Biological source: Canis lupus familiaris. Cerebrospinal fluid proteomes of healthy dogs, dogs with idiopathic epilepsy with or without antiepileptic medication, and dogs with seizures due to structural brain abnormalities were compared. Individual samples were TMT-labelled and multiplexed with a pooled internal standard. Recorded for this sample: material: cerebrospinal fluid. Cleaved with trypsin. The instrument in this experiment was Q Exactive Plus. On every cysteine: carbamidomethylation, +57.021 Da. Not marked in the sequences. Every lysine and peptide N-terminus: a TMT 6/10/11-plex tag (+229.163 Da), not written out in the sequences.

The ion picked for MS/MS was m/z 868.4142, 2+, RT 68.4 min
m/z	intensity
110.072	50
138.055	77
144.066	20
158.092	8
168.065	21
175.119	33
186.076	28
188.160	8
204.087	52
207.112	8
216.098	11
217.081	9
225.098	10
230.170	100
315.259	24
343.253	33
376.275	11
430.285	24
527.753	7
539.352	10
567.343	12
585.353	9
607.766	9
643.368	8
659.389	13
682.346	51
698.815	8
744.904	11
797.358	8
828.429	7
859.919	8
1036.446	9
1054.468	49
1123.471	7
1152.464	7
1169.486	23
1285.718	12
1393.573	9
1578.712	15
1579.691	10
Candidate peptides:
* ISHN(deam)QEDCISFR (confidence 0.98)
Chemical formula: C70[13C]4H115N20[15N]O25S | Calculated mass: 1734.8198 Da | Error: -3.4 ppm | Matched intensity: 52% | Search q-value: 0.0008 | Source protein: Complement C3 (C3, A0A8C0NYP3) | Stretches of unproven order: Q5-E6, I9-F11
Matched peaks: imm. H at 110.072 | y1-NH3+ at 158.092 | y1+ at 175.119 | int(SH) at 225.098 | cleaved tag at 230.170 | a1+ at 315.259 | b1+ at 343.253 | b2+ at 430.285 | b7++ at 527.753 | a3+ at 539.352 | b3+ at 567.343 | b8++ at 607.766 | b10-H2O++ at 698.815 | y6+ at 797.358 | y8-H2O+ at 1036.446 | y8+ at 1054.468 | y9-NH3+ at 1152.464 | y9+ at 1169.486 | y11+ at 1393.573